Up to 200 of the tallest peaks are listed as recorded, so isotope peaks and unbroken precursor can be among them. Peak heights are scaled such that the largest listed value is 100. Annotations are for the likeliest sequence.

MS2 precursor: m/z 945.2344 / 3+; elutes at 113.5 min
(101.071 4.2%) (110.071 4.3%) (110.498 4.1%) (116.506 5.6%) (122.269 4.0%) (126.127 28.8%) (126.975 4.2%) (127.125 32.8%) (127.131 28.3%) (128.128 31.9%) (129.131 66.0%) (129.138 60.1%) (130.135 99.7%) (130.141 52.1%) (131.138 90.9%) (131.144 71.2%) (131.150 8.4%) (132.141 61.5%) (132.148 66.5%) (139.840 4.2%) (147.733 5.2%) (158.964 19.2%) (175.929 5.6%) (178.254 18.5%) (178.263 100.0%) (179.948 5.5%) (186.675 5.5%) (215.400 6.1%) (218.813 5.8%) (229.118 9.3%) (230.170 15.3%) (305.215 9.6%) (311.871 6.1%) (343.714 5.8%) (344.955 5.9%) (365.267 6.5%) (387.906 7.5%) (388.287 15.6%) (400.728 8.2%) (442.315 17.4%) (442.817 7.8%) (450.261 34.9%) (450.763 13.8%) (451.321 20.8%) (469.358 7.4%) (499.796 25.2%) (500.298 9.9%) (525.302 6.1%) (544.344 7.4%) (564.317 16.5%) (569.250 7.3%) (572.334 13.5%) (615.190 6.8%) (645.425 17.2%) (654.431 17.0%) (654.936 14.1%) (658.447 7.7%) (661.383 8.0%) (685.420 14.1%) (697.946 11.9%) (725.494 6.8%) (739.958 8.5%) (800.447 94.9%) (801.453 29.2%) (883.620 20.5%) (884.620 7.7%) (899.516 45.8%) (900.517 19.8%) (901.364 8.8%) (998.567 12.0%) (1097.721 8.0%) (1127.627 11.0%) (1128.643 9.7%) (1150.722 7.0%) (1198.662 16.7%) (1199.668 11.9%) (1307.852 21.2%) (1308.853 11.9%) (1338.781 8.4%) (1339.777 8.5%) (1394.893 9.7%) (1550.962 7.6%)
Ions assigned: Q immonium at 101.071; reporter ion at 126.127; reporter ion at 127.125; reporter ion at 127.131; reporter ion at 128.128; reporter ion at 129.131; reporter ion at 129.138; reporter ion at 130.135; reporter ion at 130.141; reporter ion at 131.138; reporter ion at 131.144; reporter ion at 131.150; reporter ion at 132.141; reporter ion at 132.148; int LD at 229.118; intact tag at 305.215; y2^2+ at 442.315; y2^2+ isotope at 442.817; y1 at 451.321; a3 at 544.344; b3 at 572.334; y6-H2O^2+ at 645.425; y6^2+ at 654.431; y6^2+ isotope at 654.936; b4 at 685.420; y7^2+ at 697.946; b5 at 800.447; b5 isotope at 801.453; y2 at 883.620; y2 isotope at 884.620; b6 at 899.516; b6 isotope at 900.517; y4 at 1097.721; b8 at 1127.627; b9 at 1198.662; b9 isotope at 1199.668; y6 at 1307.852; y6 isotope at 1308.853; y7 at 1394.893
Sequences that fit:
  [+304.2071]-D[-18.0106]GLLDVVEALQSPLVDK[+304.2071]K[+304.2071] [fairly high, 85%]
Modifications: a TMTpro tag on the N-terminus, dehydration on D1, a TMTpro tag on K17 and a TMTpro tag on K18 | Calculated monoisotopic mass: 2832.6782 Da | Matched intensity: 70% | Backbone bonds with an ion: 11 of 17 | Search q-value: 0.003 | Organism: Mus musculus | Observed mass: 2832.681 Da

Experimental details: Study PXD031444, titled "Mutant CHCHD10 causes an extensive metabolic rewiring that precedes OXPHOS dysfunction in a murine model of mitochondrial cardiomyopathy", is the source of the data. Source species: Mus musculus. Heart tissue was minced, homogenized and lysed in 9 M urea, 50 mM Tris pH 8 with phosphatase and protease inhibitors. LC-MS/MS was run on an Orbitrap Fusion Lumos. The proteins underwent trypsin digestion. Fragment spectra were generated by HCD and measured on Orbitrap Fusion Lumos.